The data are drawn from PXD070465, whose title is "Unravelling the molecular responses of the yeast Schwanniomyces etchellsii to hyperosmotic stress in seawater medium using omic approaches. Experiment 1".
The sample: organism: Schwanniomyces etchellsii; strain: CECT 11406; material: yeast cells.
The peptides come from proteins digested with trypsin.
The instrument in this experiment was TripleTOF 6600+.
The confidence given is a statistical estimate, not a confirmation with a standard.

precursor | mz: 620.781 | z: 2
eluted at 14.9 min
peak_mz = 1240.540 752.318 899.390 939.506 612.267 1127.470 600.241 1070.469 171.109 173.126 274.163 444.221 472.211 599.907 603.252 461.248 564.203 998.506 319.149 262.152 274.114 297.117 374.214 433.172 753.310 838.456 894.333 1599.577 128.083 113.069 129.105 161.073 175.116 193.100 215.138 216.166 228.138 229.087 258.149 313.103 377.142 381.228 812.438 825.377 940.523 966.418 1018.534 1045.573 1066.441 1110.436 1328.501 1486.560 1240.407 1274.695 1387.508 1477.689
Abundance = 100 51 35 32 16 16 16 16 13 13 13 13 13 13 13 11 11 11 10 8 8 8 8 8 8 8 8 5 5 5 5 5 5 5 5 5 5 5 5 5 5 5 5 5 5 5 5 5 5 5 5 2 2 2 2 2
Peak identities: 752.318 y6; 899.390 y7; 612.267 precursor-NH3++; 1127.470 y10; 1070.469 y9; 444.221 y4-NH3; 472.211 b5-NH3; 603.252 b6-NH3; 461.248 y4; 374.214 y3; 175.116 y1; 228.138 b3; 1066.441 b10; 1110.436 y10-NH3
Suggested sequence: LGGNFMC[Carbamidomethyl]SAQR, very high, 99%
Monoisotopic mass: 1239.5489 Da
Bond coverage: 8 of 10
Observed mass: 1239.547 Da